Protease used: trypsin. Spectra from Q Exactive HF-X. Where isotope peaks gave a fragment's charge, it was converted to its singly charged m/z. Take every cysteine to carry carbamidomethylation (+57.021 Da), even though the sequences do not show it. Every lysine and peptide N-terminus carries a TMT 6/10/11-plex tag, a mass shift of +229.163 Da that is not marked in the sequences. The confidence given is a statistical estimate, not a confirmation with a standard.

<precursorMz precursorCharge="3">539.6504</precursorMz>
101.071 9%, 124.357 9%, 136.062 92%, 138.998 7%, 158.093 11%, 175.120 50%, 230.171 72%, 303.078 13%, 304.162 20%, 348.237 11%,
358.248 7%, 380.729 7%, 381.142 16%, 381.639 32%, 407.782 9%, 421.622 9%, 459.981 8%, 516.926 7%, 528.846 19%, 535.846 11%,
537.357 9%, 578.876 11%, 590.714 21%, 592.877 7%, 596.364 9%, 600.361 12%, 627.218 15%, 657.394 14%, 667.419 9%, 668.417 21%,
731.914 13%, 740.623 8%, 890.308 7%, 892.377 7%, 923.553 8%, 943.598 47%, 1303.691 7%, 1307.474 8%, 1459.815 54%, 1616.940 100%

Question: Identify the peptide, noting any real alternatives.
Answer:
1. KQVELQEER, probability 99%

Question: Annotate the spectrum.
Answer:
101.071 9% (immonium Q), 124.357 9% (?), 136.062 92% (?), 138.998 7% (?), 158.093 11% (y1-NH3), 175.120 50% (y1), 230.171 72% (tag ion), 303.078 13% (?), 304.162 20% (y2), 348.237 11% (?),
358.248 7% (b2++), 380.729 7% (?), 381.142 16% (?), 381.639 32% (?), 407.782 9% (b3++), 421.622 9% (?), 459.981 8% (?), 516.926 7% (?), 528.846 19% (b5++), 535.846 11% (?),
537.357 9% (?), 578.876 11% (?), 590.714 21% (?), 592.877 7% (b6++), 596.364 9% (?), 600.361 12% (?), 627.218 15% (?), 657.394 14% (b7++), 667.419 9% (?), 668.417 21% (?),
731.914 13% (?), 740.623 8% (?), 890.308 7% (?), 892.377 7% (?), 923.553 8% (?), 943.598 47% (b4), 1303.691 7% (?), 1307.474 8% (?), 1459.815 54% (?), 1616.940 100% (prec)

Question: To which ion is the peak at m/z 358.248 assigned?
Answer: m/z 358.248 represents b2++, namely the first 2 residues (KQ), charge 2+.

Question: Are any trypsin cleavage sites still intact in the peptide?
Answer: Number missed: 1, directly after K1.